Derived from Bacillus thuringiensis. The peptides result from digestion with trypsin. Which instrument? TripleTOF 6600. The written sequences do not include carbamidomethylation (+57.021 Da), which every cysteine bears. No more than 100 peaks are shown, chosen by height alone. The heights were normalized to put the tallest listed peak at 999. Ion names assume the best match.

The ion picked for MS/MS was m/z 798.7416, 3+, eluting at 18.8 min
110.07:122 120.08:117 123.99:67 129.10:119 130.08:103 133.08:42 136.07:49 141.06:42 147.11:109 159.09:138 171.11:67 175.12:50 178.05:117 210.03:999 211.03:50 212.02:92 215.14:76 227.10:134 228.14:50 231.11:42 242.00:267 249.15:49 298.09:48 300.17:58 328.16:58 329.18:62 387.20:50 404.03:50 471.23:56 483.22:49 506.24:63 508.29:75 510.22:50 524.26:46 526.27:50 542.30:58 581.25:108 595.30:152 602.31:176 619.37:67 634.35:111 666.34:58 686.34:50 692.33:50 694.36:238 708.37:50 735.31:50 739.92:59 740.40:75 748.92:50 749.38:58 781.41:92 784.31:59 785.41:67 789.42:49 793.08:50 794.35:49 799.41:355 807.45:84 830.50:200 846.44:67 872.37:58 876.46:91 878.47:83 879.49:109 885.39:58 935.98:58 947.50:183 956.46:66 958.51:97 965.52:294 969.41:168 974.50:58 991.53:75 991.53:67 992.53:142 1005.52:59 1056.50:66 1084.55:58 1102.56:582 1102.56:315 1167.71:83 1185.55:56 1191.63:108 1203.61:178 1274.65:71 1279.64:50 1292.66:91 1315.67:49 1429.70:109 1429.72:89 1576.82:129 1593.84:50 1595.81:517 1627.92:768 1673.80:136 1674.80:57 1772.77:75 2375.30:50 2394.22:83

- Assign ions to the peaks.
  imm(H) 110.07; y1-H2O 129.10; y1 147.11; imm(W) 159.09; b2 300.17; b3 387.20; y4 506.24; b4 524.26; b5 595.30; y10²⁺ 602.31; y5 634.35; b13-H2O²⁺ 686.34; b6 694.36; parent-NH3³⁺ 793.08; b7 807.45; y7 876.46; b8 878.47; y17²⁺ 935.98; b9-H2O 947.50; b9 965.52; y8 1005.52; y9-H2O 1084.55; y9 1102.56; b11 1191.63; y10 1203.61; b12-H2O 1274.65; b12 1292.66; y12 1429.70; parent 2394.22

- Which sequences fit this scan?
  IWSHAVIASPETPEEIKETEK, 99%

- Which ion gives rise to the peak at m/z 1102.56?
  At m/z 1102.56 the ion is y9, which denotes the last 9 residues (PEEIKETEK), charge 1+.

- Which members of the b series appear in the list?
  b2, b3, b4, b5, b6, b7, b8, b9, b11 and b12.

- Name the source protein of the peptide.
  Cytochrome P450 (BVF97_00175, A0A9X7BI03), residues 176 to 196; it is shared, with other genes numbering 5.